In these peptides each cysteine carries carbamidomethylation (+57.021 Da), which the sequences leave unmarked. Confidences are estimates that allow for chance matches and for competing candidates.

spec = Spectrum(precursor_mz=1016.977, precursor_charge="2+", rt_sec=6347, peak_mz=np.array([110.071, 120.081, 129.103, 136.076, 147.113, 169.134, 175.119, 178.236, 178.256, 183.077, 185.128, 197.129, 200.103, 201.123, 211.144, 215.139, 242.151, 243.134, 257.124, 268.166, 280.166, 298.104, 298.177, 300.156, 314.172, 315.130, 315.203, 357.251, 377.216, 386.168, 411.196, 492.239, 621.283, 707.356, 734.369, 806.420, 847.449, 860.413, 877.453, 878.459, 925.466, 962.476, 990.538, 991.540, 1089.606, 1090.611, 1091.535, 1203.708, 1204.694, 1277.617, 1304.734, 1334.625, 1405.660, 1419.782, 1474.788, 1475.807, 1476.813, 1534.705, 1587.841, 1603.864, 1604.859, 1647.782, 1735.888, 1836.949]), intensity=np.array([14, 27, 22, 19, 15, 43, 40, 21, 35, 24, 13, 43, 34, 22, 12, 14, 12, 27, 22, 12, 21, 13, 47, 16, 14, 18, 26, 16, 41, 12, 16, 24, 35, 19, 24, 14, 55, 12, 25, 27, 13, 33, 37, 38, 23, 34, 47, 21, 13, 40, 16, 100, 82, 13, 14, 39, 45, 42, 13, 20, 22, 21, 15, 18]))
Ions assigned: 175.12 -> y1+ +R; 377.22 -> y3+ +TT; 492.24 -> y4+ +D; 621.28 -> y5+ +E; 734.37 -> y6+ +I; 847.45 -> y7+ +L; 962.48 -> y8+ +D; 1091.54 -> y9+ +E; 1277.62 -> y10+ +W; 1334.63 -> y11+ +G; 1405.66 -> y12+ +A; 1534.71 -> y13+ +E; 1647.78 -> y14+ +L; 200.10 -> b2+ +AQ; 257.12 -> b3+ +G; 386.17 -> b4+ +E; 183.08 -> b2-NH3+; 300.16 -> int. GEL; 314.17 -> int. LEA; 315.13 -> int. QGE
First choice: AQGELEAGWEDLIEDTTR
Probability: 0.99
Modifications: none | Intensity explained: 42% | Measured neutral mass: 2031.939 Da | Order not fixed by the main ion series: A1-Q2

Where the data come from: The material is from Moorella thermoacetica ATCC 39073. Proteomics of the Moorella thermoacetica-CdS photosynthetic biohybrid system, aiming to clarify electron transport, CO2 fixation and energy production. Conditions of this sample: strain: ATCC 39073. The sample was digested using trypsin. Fragmentation by HCD; spectra measured on Orbitrap Fusion Lumos.